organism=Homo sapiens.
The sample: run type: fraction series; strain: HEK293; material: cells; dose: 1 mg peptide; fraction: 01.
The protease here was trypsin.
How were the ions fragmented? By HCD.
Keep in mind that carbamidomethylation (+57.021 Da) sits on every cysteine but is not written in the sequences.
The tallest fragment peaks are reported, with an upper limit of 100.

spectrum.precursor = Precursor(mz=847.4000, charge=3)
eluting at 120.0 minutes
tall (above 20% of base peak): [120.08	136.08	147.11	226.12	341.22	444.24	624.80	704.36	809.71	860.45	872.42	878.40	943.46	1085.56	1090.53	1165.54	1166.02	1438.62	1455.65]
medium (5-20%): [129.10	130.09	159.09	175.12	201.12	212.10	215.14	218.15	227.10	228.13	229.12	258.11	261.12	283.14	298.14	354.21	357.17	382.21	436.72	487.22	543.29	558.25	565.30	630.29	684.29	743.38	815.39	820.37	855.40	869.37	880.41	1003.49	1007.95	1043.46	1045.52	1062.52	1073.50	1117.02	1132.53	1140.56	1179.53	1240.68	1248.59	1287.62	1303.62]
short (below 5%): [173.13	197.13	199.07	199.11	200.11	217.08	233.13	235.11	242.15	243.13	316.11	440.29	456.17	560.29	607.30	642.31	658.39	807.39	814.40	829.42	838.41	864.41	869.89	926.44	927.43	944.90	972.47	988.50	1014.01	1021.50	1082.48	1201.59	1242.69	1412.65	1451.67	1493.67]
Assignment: (carb)-RGPFELEAFYSDPQGVPYPEAK
Confidence: 0.99
Calculated monoisotopic mass: 2539.2020 Da
Mass error: -9.4 ppm
Intensity explained: 59%
Observed mass: 2539.178 Da
Fragment ions:
y1 147.11
y2 218.15
y4 444.24
y5 607.30
y6 704.36
y8 860.45
y9 988.50
y10 1085.56
y10++ 543.29
y12 1287.62
b1 200.11
b5 630.29
b6 743.38
b7 872.42
b7++ 436.72
b8 943.46
b9 1090.53
b12 1455.65
y1-H2O 129.10
y1-NH3 130.09
y2-NH3 201.12
b7-NH3 855.40
b8-NH3 926.44
b9-NH3 1073.50
b12-NH3 1438.62
a9 1062.52
int(VP) 197.13
int(PE-CO) 199.11
int(EL-CO) 215.14
int(PQ) 226.12
int(PE) 227.10
int(PY-CO) 233.13
int(EL) 243.13
int(PY) 261.12
int(PQG) 283.14
int(PEA) 298.14
int(PQGV) 382.21
int(PYPE) 487.22
int(PYPEA) 558.25
imm(F) 120.08
imm(Y) 136.08